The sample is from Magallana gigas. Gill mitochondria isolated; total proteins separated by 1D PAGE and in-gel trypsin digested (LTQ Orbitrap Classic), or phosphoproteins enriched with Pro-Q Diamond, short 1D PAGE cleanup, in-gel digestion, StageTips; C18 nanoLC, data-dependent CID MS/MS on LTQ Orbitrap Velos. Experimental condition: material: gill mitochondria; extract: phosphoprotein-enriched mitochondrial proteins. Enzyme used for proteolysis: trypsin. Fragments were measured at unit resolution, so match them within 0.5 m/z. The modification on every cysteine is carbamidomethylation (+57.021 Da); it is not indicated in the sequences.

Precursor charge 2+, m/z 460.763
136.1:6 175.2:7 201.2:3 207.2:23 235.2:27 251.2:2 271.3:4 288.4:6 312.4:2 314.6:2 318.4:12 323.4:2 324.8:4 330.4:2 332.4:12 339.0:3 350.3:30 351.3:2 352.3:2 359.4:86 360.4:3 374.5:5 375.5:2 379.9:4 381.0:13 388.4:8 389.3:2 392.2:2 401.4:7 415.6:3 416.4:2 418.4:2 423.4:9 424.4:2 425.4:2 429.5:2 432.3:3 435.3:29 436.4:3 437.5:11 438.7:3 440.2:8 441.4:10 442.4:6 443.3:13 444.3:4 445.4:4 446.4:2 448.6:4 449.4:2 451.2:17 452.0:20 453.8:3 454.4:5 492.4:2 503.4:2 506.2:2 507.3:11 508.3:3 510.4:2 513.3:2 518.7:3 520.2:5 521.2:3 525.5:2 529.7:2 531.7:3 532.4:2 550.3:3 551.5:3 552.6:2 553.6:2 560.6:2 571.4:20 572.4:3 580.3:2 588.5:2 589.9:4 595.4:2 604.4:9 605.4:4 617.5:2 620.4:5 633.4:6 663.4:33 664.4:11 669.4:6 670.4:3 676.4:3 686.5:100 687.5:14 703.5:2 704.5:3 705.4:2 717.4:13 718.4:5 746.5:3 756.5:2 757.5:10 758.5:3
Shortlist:
#1 YADIGLLR (confidence 0.99)
Modifications: none
Intensity explained: 39%
Backbone bonds with an ion: 6 of 7
Protein: Novel STAND NTPase 3 domain-containing protein (A0A8W8IGG2)
Species: Magallana gigas
Observed mass: 919.511 Da
Residues the ladder does not order: I4-G5
Fragment matches: 175.2: y1, 207.2: a2, 235.2: b2, 288.4: y2, 350.3: b3, 351.3: b3 M+1, 401.4: y3, 441.4: y4-NH3, 452.0: precursor-H2O++, 520.2: b5, 571.4: y5, 572.4: y5 M+1, 633.4: b6, 669.4: y6-NH3, 670.4: y6-NH3 M+1, 686.5: y6, 687.5: y6 M+1, 746.5: b7, 757.5: y7, 758.5: y7 M+1